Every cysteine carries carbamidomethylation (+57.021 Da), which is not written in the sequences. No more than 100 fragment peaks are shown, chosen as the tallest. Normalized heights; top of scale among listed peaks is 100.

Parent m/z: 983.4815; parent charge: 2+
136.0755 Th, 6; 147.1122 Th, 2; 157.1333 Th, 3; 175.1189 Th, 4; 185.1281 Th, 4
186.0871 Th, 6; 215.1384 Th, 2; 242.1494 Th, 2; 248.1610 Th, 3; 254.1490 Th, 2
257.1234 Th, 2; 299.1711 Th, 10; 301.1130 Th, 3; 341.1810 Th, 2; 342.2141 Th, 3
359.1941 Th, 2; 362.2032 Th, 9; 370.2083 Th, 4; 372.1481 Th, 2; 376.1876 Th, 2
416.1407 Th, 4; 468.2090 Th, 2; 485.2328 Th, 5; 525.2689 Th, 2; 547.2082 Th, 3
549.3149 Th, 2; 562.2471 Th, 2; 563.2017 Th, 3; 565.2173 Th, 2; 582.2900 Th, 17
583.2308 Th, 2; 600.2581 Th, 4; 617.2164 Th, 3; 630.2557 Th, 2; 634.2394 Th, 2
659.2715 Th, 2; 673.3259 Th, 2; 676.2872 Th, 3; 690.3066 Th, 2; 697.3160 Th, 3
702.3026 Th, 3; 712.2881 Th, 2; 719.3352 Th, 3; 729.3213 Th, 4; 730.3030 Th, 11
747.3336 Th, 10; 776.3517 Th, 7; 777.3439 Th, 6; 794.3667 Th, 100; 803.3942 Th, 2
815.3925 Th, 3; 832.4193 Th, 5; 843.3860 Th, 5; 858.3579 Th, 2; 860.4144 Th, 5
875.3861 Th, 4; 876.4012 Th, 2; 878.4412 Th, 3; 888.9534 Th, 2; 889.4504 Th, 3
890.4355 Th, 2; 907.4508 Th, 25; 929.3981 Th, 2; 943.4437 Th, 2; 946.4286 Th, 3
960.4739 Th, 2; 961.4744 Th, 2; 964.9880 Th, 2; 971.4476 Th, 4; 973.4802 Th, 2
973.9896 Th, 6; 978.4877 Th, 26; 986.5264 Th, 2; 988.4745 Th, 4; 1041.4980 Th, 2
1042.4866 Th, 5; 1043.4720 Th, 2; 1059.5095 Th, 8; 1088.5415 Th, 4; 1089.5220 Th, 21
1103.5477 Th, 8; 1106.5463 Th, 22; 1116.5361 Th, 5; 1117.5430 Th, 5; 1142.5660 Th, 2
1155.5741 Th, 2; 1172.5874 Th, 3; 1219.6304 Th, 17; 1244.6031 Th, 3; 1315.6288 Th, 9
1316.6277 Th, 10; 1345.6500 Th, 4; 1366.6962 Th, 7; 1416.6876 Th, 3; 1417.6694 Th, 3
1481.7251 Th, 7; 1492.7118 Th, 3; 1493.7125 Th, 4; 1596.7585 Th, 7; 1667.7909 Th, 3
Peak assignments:
* 136.0755 = immonium Y
* 147.1122 = y1
* 157.1333 = a2
* 185.1281 = b2
* 186.0871 = int(AN)
* 242.1494 = int(IQ)
* 248.1610 = y2
* 257.1234 = int(ANA)
* 299.1711 = b3
* 301.1130 = int(NAD)
* 342.2141 = a4
* 362.2032 = y3
* 370.2083 = b4
* 372.1481 = int(ANAD)
* 376.1876 = int(DFI)
* 416.1407 = int(NADD)
* 468.2090 = b5-NH3
* 485.2328 = b5
* 525.2689 = y4
* 582.2900 = y5
* 583.2308 = b6-NH3
* 600.2581 = b6
* 697.3160 = y6
* 719.3352 = a7
* 729.3213 = b7-H2O
* 730.3030 = b7-NH3
* 747.3336 = b7
* 776.3517 = y7-H2O
* 777.3439 = y7-NH3
* 794.3667 = y7
* 832.4193 = a8
* 843.3860 = b8-NH3
* 860.4144 = b8
* 907.4508 = y8
* 960.4739 = y9-H2O
* 961.4744 = y9-H2O+i
* 971.4476 = b9-NH3
* 978.4877 = y9
* 988.4745 = b9
* 1041.4980 = b10-H2O
* 1042.4866 = b10-NH3
* 1059.5095 = b10
* 1088.5415 = y10-H2O
* 1089.5220 = y10-NH3
* 1106.5463 = y10
* 1155.5741 = b11-NH3
* 1172.5874 = b11
* 1219.6304 = y11
* 1366.6962 = y12
* 1481.7251 = y13
* 1596.7585 = y14
* 1667.7909 = y15
Proposed peptides:
1. LANADDFIQALPDGYNTK	confident, 99%
Mods: none | Formula: C87H132N22O30 | Theoretical neutral mass: 1964.9480 Da | Share of listed intensity explained: 75% | Backbone bonds with an ion: 16 of 17 | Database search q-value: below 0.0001 | Observed mass: 1964.948 Da | Order not fixed by the main ion series: L1-A2
Another precursor seems to contribute: STIGLFTQHTAEEFNIR [z=2] - y1 175.1189, b4 359.1941, y4 549.3149, y7 878.4412, y9 1116.5361, y10 1244.6031, y11 1345.6500, y12 1492.7118

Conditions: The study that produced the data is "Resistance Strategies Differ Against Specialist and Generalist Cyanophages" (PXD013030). Experimental condition: organism: Synechococcus; treatment: cyanophage infection. Enzymatic digestion was performed using trypsin. MS2 spectra: HCD, acquired on Q Exactive.